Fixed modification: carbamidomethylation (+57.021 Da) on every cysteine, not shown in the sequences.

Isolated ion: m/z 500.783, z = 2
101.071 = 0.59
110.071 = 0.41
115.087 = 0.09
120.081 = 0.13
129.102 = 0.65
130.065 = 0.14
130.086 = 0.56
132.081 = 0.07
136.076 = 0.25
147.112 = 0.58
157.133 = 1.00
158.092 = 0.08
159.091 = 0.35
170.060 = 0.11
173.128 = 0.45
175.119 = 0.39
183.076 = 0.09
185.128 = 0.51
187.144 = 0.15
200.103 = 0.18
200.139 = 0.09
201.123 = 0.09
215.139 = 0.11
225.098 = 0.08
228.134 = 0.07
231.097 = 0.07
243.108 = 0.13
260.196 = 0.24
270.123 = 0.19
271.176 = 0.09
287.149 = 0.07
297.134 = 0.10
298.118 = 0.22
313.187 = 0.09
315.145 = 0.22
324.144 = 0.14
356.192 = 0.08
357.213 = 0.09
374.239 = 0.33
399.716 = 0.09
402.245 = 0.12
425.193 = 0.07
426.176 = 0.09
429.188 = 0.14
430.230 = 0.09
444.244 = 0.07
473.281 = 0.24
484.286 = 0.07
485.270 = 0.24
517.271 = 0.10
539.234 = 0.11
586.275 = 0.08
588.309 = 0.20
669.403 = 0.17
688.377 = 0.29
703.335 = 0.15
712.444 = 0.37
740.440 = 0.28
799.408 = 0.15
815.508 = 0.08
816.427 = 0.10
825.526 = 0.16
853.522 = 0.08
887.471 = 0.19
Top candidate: IAQWQNLK
ID confidence: 0.99
Chemical formula: C46H73N13O12
Monoisotopic mass: 999.5502 Da
Share of listed intensity explained: 48%
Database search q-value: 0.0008
From protein: Alpha-2-macroglobulin (A2M, F6RI47)
Neutral mass: 999.551 Da
Fragment annotation: 101.07 imm. Q; 129.10 y1-H2O; 130.09 y1-NH3; 147.11 y1; 157.13 a2; 159.09 imm. W; 185.13 b2; 260.20 y2; 313.19 b3; 356.19 int QNL; 357.21 y3-NH3; 374.24 y3; 429.19 int WQN; 444.24 y7²⁺; 484.29 y4-H2O; 485.27 y4-NH3; 688.38 y5; 799.41 y6-NH3; 816.43 y6; 887.47 y7

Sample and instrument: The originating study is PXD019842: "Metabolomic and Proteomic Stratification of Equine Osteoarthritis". Biological source: Equus caballus. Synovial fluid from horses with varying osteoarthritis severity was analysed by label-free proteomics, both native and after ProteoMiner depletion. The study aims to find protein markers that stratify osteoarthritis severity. Sample details: material: synovial fluid; extract: ProteoMiner depleted. Proteins were subjected to digestion with trypsin. The instrument in this experiment was Q Exactive.